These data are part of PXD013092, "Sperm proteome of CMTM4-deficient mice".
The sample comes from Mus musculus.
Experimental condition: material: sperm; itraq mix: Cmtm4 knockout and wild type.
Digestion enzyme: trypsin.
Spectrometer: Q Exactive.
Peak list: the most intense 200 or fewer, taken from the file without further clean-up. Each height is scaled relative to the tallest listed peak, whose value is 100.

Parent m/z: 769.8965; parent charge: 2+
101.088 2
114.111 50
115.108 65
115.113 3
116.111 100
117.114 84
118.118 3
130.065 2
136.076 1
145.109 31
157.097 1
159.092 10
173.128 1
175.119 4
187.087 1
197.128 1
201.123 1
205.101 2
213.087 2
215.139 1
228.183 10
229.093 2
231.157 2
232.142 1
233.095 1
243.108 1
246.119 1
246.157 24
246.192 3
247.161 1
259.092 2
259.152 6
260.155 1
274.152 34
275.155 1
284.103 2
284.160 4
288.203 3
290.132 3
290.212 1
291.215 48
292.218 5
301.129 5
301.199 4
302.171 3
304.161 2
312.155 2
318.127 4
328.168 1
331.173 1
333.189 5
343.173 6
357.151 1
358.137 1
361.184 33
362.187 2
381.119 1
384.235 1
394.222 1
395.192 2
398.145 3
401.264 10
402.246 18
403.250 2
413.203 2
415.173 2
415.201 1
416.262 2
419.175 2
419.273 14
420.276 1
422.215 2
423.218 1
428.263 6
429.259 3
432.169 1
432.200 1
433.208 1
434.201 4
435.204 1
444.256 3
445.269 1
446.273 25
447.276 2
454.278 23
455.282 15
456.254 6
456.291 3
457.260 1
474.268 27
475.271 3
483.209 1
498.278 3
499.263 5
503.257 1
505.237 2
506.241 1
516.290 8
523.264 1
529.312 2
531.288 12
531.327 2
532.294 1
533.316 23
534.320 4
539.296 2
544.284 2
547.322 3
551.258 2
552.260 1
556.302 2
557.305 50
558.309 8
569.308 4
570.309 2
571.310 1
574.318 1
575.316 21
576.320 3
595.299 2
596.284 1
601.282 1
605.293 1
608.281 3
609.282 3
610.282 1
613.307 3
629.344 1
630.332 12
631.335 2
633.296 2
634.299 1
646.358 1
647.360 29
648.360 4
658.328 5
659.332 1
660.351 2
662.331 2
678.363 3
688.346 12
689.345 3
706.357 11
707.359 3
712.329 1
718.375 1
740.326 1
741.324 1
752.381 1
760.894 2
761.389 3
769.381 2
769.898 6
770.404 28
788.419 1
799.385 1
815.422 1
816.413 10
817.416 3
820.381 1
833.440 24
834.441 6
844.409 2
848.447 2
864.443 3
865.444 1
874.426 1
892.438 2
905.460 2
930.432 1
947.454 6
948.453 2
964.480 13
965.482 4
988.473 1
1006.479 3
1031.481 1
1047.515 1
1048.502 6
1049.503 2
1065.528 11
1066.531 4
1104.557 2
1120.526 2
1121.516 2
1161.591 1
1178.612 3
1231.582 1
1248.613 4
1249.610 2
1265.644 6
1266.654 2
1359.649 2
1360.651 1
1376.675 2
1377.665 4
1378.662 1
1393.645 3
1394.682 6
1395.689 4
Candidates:
1) [+144.1021]-ESLTMWNNQK[+144.1021] [confident]
Modified residues: an iTRAQ 4-plex tag on the N-terminus and an iTRAQ 4-plex tag on K10
Elemental formula: C61[13C]6H107N17[15N]2O20S
Theoretical neutral mass: 1537.7802 Da
Precursor mass error: -1.2 ppm
Matched intensity: 77%
Neutral mass: 1537.778 Da
Stretches of unproven order: none
Ion assignments:
114.111: reporter ion
115.108: reporter ion
115.113: reporter ion
116.111: reporter ion
117.114: reporter ion
118.118: reporter ion M+1
145.109: cleaved tag
159.092: imm. W
173.128: internal-SL-CO
197.128: internal-LT-H2O
201.123: internal-SL
205.101: internal-TM-CO
215.139: internal-LT
229.093: internal-NN
233.095: internal-TM
243.108: internal-NQ
246.157: a1
247.161: a1 M+1
274.152: b1
275.155: b1 M+1
284.160: internal-SLT-H2O
290.132: internal-MW-CO
291.215: y1
292.218: y1 M+1
301.129: internal-WN
302.171: internal-SLT
318.127: internal-MW
333.189: a2
343.173: b2-H2O
357.151: internal-NNQ
361.184: b2
362.187: b2 M+1
401.264: y2-H2O
402.246: y2-NH3
403.250: y2-NH3 M+1
415.173: internal-WNN
419.175: internal-TMW
419.273: y2
420.276: y2 M+1
432.169: internal-MWN
446.273: a3
447.276: a3 M+1
456.254: b3-H2O
457.260: b3-H2O M+1
474.268: b3
475.271: b3 M+1
516.290: y3-NH3
533.316: y3
534.320: y3 M+1
547.322: a4
557.305: b4-H2O
558.309: b4-H2O M+1
575.316: b4
576.320: b4 M+1
630.332: y4-NH3
631.335: y4-NH3 M+1
647.360: y4
648.360: y4 M+1
678.363: a5
688.346: b5-H2O
689.345: b5-H2O M+1
706.357: b5
707.359: b5 M+1
760.894: precursor-H2O²⁺
761.389: precursor-NH3²⁺
769.898: precursor²⁺
816.413: y5-NH3
817.416: y5-NH3 M+1
833.440: y5
834.441: y5 M+1
864.443: a6
865.444: a6 M+1
874.426: b6-H2O
892.438: b6
947.454: y6-NH3
948.453: y6-NH3 M+1
964.480: y6
965.482: y6 M+1
988.473: b7-H2O
1006.479: b7
1047.515: y7-H2O
1048.502: y7-NH3
1049.503: y7-NH3 M+1
1065.528: y7
1066.531: y7 M+1
1120.526: b8
1161.591: y8-NH3
1178.612: y8
1248.613: y9-NH3
1249.610: y9-NH3 M+1
1265.644: y9
1266.654: y9 M+1